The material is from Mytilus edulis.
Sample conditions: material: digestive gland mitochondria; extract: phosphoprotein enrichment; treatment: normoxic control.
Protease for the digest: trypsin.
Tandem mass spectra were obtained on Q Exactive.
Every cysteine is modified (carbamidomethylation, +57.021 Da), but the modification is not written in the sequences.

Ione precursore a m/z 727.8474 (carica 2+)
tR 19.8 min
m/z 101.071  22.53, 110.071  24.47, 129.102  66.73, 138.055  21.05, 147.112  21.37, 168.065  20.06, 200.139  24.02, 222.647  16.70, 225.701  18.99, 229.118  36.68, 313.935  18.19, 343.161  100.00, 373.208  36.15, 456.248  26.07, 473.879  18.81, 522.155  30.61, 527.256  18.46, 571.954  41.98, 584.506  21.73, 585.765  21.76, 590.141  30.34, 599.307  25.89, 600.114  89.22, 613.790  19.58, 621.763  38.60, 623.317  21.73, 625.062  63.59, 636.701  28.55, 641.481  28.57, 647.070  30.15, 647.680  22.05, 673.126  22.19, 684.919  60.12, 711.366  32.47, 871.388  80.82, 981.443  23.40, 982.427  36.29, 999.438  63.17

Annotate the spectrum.
147.11 (y1 +K), 527.26 (y4 +HNE), 871.39 (y7 +TEN), 999.44 (y8 +Q), 613.79 (y10 2+ +NL), 229.12 (b2 +LD), 343.16 (b3 +N), 456.25 (b4 +L), 129.10 (y1-H2O), 981.44 (y8-H2O), 982.43 (y8-NH3), 101.07 (Q immonium), 110.07 (H immonium)

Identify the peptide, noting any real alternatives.
LDNLQTENHNEK
Estimated confidence: very strong
Next best: n/a

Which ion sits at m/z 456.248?
Peak at m/z 456.248, assigned b4: the first 4 residues (LDNL), charge 1+.

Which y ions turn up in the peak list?
y1, y4, y7, y8 and y10.